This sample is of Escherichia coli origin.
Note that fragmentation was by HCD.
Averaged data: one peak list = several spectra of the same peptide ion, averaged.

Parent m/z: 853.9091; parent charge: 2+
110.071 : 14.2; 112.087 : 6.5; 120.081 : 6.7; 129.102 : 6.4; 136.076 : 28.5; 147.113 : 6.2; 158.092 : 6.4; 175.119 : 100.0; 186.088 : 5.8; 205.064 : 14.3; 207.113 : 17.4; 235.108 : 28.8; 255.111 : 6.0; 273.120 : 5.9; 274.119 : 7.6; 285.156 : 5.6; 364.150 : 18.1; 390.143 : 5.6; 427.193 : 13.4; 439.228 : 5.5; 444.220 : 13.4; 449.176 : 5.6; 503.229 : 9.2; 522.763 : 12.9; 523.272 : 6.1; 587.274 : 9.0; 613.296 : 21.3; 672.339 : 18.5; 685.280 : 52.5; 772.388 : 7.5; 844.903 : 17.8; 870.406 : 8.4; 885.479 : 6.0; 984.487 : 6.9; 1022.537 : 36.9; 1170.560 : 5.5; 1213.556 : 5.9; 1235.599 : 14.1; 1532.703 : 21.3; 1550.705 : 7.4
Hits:
* YAEIADHLGLSAPGDR plus a sodium ion in place of a proton (+21.982 Da), site not determined, probability 0.90
Protein's organism: Escherichia coli
Explained peaks: 175.119: y1, 444.220: y4, 772.388: y8, 885.479: y9, 1022.537: y10, 235.108: b2, 685.280: b6, 1532.703: b15, 158.092: y1-NH3, 273.120: y2-NH3, 427.193: y4-NH3, 207.113: a2, 844.903: precursor-H2O++, 110.071: immonium H, 112.087: immonium R-NH3, 136.076: immonium Y